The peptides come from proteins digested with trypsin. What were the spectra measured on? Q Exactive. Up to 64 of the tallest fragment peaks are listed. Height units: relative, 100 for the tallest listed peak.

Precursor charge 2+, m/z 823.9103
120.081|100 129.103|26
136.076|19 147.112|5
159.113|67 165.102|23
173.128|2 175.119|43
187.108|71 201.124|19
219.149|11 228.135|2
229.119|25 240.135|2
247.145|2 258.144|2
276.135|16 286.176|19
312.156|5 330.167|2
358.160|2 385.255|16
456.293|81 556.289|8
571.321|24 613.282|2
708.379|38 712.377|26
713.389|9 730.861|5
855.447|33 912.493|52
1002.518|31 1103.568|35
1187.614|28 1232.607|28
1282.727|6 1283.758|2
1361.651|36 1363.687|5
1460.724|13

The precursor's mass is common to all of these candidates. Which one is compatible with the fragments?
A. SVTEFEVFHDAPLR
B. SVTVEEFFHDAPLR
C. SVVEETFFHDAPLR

The peptide is SVVEETFFHDAPLR (C).

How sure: 99%
Marked peaks:
y1	175.12
y3	385.26
y4	456.29
y5	571.32
y6	708.38
y7	855.45
y8	1002.52
y9	1103.57
y10	1232.61
y11	1361.65
y12	1460.72
y12^2	730.86
b2	187.11
b3	286.18
a2	159.11
int(VE-28)	201.12
int(VE)	229.12
int(VEE)	358.16
imm(F)	120.08